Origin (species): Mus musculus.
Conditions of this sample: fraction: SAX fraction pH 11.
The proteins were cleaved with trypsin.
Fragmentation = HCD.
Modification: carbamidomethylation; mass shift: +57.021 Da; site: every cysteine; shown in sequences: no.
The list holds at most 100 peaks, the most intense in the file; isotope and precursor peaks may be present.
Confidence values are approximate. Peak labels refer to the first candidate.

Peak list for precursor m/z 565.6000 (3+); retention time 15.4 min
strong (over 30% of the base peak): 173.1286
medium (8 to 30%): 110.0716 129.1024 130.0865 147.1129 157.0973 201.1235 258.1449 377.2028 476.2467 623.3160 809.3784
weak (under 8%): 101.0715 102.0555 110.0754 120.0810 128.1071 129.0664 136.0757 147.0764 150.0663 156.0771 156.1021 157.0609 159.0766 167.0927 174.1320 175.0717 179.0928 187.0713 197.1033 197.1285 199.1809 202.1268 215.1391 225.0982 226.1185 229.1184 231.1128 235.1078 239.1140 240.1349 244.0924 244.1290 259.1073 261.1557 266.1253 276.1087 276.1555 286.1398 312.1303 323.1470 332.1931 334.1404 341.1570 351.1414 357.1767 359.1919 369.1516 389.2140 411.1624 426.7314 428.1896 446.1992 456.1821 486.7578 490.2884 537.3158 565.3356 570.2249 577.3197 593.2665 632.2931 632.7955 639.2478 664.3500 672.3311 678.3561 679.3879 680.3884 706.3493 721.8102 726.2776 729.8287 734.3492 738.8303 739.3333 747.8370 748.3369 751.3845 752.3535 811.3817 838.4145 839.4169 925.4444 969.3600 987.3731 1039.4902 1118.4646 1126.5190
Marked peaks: y1 +K = 147.1129 | y2 +E = 276.1555 | y3 +T = 377.2028 | y4 +L = 490.2884 | y5 +S = 577.3197 | y6 +S = 664.3500 | y7 +S = 751.3845 | y8 +S = 838.4145 | y9 +S = 925.4444 | y10 +N = 1039.4902 | y11 +S = 1126.5190 | y12^2 +H = 632.2931 | y15^2 +GSS = 747.8370 | b2 +SL = 201.1235 | b3 +G = 258.1449 | b12 = 1118.4646 | y1-H2O = 129.1024 | y1-NH3 = 130.0865 | y3-H2O = 359.1919 | y15-H2O^2 = 738.8303 | b3-H2O = 240.1349 | a2 = 173.1286 | int(SS-CO) = 147.0764 | int(SS-H2O) = 157.0609 | int(SS) = 175.0717 | int(SH-CO) = 197.1033 | int(LT-H2O) = 197.1285 | int(LT) = 215.1391 | int(SH) = 225.0982 | int(SSH) = 312.1303 | int(GSSH) = 369.1516 | immonium E = 102.0555 | immonium H = 110.0716 | a2 isotope = 174.1320 | b2 isotope = 202.1268 | y12^2 isotope = 632.7955 | y15-H2O^2 isotope = 739.3333 | y15^2 isotope = 748.3369 | y8 isotope = 839.4169
Match: SLGSSHSNSSSSSLTEK
How sure: 99%
Theoretical neutral mass: 1693.7755 Da; Error: +1.6 ppm; Share of listed intensity explained: 64%; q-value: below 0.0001; Protein match: Protein FAM76B (Fam76b, Q80XP8); Position in protein: 148-164; Organism: Mus musculus